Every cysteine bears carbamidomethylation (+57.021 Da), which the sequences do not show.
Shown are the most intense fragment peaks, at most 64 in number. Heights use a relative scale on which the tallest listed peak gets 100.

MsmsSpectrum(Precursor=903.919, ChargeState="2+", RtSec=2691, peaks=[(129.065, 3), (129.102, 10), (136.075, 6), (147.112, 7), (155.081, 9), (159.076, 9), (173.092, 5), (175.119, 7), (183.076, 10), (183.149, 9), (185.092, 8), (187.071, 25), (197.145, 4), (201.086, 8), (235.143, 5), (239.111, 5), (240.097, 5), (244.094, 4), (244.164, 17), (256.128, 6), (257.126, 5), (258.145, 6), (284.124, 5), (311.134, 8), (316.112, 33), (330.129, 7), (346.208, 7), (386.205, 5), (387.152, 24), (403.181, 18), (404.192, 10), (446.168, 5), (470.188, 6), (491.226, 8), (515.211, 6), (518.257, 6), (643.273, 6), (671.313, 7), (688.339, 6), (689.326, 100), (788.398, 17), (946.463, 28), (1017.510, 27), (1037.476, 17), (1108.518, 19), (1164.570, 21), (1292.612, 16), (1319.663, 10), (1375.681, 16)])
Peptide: DAEAQQFASAVPTSCPK (almost certain)
Modified residues: only the fixed ones
Formula: C76H119N21O28S
Backbone bonds with an ion: 13 of 16
From protein: WH1 domain-containing protein (PANT1444_LOCUS14501, A0A7S0EYA6)
Protein's organism: Phaeocystis antarctica
Measured neutral mass: 1805.823 Da
Peak identities: 129.102 = y(1)-H2O; 147.112 = y(1); 159.076 = a(2); 173.092 = int(AE-CO); 183.076 = int(AE-H2O); 187.071 = b(2); 201.086 = int(AE); 244.164 = y(2); 257.126 = int(QQ); 258.145 = int(SAV); 316.112 = b(3); 387.152 = b(4); 404.192 = y(3); 446.168 = int(PTSC); 491.226 = y(4); 515.211 = b(5); 643.273 = b(6); 671.313 = y(6)-H2O; 689.326 = y(6); 788.398 = y(7); 946.463 = y(9); 1017.510 = y(10); 1164.570 = y(11); 1292.612 = y(12)

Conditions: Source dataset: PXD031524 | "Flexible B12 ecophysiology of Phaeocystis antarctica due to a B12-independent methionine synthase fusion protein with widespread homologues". Sample organism: Phaeocystis antarctica. Digest: trypsin. Which instrument? Q Exactive.